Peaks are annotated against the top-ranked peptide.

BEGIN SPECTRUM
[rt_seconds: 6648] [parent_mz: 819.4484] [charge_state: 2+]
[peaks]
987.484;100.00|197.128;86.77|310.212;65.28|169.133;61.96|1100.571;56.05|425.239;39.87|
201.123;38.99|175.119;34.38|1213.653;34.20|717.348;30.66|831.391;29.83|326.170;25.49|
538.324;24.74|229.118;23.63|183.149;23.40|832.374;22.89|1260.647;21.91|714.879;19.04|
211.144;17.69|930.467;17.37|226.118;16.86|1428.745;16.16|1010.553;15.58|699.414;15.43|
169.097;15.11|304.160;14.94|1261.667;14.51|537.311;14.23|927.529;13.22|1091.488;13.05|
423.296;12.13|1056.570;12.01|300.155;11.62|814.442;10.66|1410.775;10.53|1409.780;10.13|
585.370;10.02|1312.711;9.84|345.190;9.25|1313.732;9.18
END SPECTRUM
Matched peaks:
- y1, 175.119
- y2, 304.160
- y6, 717.348
- y7, 831.391
- y8, 930.467
- y9, 987.484
- y10, 1100.571
- y11, 1213.653
- y12, 1312.711
- y13, 1409.780
- b2, 229.118
- b3, 326.170
- b4, 425.239
- b5, 538.324
- a2, 201.123
- internal-PV-CO, 169.133
- internal-IP-CO, 183.149
- internal-PV, 197.128
- internal-IP, 211.144
- internal-IPV, 310.212
- internal-IPVL, 423.296
- y13 M+1, 1410.775
ID: DIPVLLGVNGLNEER [0.99]
PTMs: none | Error: +2.3 ppm | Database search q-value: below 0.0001 | From protein: 3-dehydroquinate dehydratase (SPO1135, Q5LUB9) | Observed mass: 1636.882 Da | Order taken from the database: D1-I2, G10-E13

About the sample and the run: Organisms in this study: Alteromonas macleodii and Ruegeria pomeroyi DSS-3. Conditions of this sample: strain: DSS-3; material: cells; medium: acetate. Protein cleavage by trypsin. The experiment used Orbitrap Fusion as its mass spectrometer.